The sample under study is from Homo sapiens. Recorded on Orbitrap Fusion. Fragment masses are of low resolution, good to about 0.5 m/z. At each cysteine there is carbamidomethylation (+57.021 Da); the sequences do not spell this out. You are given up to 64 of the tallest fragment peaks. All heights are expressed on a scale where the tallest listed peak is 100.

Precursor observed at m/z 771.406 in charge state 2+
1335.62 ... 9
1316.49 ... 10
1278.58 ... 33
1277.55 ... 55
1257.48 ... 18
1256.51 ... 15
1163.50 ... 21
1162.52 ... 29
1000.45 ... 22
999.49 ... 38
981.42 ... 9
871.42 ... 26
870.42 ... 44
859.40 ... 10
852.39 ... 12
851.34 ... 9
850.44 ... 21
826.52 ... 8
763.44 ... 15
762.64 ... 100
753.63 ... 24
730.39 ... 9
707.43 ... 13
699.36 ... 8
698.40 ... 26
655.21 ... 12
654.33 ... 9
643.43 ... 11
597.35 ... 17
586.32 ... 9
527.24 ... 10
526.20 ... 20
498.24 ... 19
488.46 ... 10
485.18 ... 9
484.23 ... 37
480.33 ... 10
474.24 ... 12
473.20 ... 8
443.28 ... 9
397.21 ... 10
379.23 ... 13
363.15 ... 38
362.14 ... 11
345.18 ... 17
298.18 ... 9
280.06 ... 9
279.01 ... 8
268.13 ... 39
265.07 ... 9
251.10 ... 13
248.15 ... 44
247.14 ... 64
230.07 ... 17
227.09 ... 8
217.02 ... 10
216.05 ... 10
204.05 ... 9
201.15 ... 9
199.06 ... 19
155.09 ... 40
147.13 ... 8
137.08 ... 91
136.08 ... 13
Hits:
1. QK(+8.01)DYETATLSEIK(+8.01) | 99%
Modifications: a heavy SILAC label on K2 and a heavy SILAC label on K13; Monoisotopic mass: 1540.7956 Da; Share of listed intensity explained: 69%; Protein: Alpha-actinin-1 (ACTN1, P12814); Protein's organism: Homo sapiens; Observed mass: 1540.797 Da; Stretches of unproven order: T6-A7
Annotated peaks:
1335.62 ... 9 ?
1316.49 ... 10 ?
1278.58 ... 33 y11 iso1
1277.55 ... 55 y11
1257.48 ... 18 b11-NH3
1256.51 ... 15 b11-H2O
1163.50 ... 21 y10 iso1
1162.52 ... 29 y10
1000.45 ... 22 y9 iso1
999.49 ... 38 y9
981.42 ... 9 ?
871.42 ... 26 y8 iso1
870.42 ... 44 y8
859.40 ... 10 ?
852.39 ... 12 ?
851.34 ... 9 ?
850.44 ... 21 ?
826.52 ... 8 ?
763.44 ... 15 ?
762.64 ... 100 precursor-H2O++
753.63 ... 24 ?
730.39 ... 9 ?
707.43 ... 13 y12++
699.36 ... 8 y6 iso1
698.40 ... 26 y6
655.21 ... 12 b5-NH3
654.33 ... 9 b5-H2O
643.43 ... 11 ?
597.35 ... 17 y5
586.32 ... 9 ?
527.24 ... 10 ?
526.20 ... 20 b4-NH3
498.24 ... 19 ?
488.46 ... 10 ?
485.18 ... 9 y4 iso1
484.23 ... 37 y4
480.33 ... 10 ?
474.24 ... 12 ?
473.20 ... 8 b8++
443.28 ... 9 ?
397.21 ... 10 y3
379.23 ... 13 y3-H2O
363.15 ... 38 b3-NH3
362.14 ... 11 b3-H2O
345.18 ... 17 ?
298.18 ... 9 ?
280.06 ... 9 ?
279.01 ... 8 ?
268.13 ... 39 y2
265.07 ... 9 b2
251.10 ... 13 y2-NH3
248.15 ... 44 ?
247.14 ... 64 b2-H2O
230.07 ... 17 ?
227.09 ... 8 ?
217.02 ... 10 ?
216.05 ... 10 ?
204.05 ... 9 ?
201.15 ... 9 ?
199.06 ... 19 ?
155.09 ... 40 y1
147.13 ... 8 ?
137.08 ... 91 y1-H2O
136.08 ... 13 Y immonium